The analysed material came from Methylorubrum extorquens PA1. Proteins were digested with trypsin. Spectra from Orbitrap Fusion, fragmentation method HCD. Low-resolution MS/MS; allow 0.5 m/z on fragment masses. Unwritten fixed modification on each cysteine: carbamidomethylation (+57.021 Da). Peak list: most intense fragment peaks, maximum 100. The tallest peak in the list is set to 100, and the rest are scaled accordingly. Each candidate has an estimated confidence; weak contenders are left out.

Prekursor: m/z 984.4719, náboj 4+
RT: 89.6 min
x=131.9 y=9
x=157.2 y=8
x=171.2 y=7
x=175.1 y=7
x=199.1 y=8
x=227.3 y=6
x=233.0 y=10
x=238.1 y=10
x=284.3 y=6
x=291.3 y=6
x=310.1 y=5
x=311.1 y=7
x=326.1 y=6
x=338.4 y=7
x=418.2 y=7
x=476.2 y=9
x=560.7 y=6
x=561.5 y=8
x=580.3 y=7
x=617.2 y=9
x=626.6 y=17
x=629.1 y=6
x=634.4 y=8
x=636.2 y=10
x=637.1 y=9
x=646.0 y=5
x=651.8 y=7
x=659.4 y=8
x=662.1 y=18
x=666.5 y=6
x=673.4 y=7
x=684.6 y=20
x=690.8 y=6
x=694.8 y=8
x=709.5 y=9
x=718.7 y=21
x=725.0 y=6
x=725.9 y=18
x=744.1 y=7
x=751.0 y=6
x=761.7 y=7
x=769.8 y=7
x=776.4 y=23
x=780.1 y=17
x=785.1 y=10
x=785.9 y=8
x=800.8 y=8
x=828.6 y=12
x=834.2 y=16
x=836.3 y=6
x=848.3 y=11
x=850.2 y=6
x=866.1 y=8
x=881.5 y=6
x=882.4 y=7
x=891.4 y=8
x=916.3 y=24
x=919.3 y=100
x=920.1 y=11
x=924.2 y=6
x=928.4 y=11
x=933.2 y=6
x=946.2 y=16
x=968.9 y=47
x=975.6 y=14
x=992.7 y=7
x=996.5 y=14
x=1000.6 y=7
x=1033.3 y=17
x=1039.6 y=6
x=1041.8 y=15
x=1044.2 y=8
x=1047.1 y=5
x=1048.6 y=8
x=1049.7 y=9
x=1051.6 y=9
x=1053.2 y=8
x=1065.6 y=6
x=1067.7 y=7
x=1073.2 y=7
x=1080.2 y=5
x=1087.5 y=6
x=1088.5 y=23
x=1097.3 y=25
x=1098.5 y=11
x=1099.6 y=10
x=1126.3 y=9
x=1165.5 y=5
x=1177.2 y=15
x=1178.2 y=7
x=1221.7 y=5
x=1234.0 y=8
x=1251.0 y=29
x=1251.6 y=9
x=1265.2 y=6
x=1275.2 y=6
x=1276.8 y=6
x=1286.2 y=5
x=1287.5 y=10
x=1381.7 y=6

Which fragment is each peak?
y1 at 175.1, y13^2 at 776.4, y16^2 at 919.3, y17^2 at 968.9, y18^2 at 1033.3, y19^2 at 1097.3, y20^2 at 1177.2, y20^3 at 785.1, y21^2 at 1251.0, y22^2 at 1286.2, b2 at 171.2, b3 at 284.3, b9 at 881.5, b10 at 996.5, b13 at 1251.6, b13^2 at 626.6, b19^2 at 1000.6, y1-H2O at 157.2, b22-H2O^2 at 1126.3, y14^2 or y21^3 at 834.2

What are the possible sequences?
LGICGEHGGDPASIAFCQEVGLDYVSCSPFRVPIAR
P(correct): 0.99